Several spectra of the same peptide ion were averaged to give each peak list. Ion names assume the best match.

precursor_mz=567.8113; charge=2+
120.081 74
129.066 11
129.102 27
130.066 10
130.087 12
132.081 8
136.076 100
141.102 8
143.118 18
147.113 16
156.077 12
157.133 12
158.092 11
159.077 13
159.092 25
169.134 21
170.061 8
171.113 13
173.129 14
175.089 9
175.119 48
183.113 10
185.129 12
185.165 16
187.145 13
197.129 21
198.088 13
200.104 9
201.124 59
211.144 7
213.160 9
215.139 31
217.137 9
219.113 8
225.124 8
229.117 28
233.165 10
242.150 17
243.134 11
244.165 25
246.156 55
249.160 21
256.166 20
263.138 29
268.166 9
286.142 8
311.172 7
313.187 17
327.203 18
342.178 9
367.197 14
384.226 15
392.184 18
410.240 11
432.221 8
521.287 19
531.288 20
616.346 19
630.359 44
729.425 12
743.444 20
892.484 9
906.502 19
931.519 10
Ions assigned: y1+ 175.119 | y2+ 246.156 | y4+ 432.221 | y5+ 531.288 | y6+ 630.359 | y7+ 743.444 | y8+ 906.502 | b2+ 229.117 | b3+ 392.184 | y1-NH3+ 158.092 | a2+ 201.124 | internal VAD 286.142 | immonium Y 136.076
Proposed sequence: DIYIVVADAR [99%]
Elemental formula: C51H83N13O16 | Monoisotopic mass: 1133.6081 Da | Share of listed intensity explained: 36%

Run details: Origin (species): Escherichia coli. Tandem mass spectra were obtained by HCD.